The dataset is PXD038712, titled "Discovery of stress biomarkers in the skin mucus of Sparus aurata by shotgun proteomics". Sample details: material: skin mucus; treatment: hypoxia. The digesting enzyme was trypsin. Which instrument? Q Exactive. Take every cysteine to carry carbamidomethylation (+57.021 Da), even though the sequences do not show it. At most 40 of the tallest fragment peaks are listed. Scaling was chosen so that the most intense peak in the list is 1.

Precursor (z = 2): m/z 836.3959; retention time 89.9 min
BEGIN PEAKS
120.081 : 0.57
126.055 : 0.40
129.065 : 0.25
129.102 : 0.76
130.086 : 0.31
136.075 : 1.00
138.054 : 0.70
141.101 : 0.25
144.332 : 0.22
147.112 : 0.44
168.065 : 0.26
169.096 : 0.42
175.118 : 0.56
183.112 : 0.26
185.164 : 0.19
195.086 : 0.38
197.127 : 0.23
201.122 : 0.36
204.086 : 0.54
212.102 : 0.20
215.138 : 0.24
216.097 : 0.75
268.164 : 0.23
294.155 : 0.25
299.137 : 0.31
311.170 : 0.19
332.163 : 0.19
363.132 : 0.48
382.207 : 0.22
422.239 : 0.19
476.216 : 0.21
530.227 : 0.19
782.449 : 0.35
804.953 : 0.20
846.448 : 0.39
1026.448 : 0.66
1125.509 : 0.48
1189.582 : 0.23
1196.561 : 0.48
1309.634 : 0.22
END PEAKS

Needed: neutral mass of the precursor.
Computed: 1670.777 Da. Method: (m/z − 1.00728) × 2.

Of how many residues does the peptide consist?
Length: 14 residues.

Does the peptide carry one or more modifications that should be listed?
Yes. To report: oxidation on M3.

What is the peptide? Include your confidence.
TNM[Oxidation]LAVDTMEQFQK
Estimated confidence: 0.90

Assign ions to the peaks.
immonium F: 120.08
y1-18: 129.10
y1-17: 130.09
y1: 147.11
b2: 216.10
M[Oxidation]LA internal: 332.16
b3: 363.13
y3: 422.24
b4: 476.22
b5-17: 530.23
y8: 1026.45
y9: 1125.51
y10: 1196.56
y11: 1309.63

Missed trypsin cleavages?
No missed sites.

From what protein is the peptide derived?
Bifunctional glutamate/proline--tRNA ligase (EPRS1, A0A671YUF6), residues 1585 to 1598.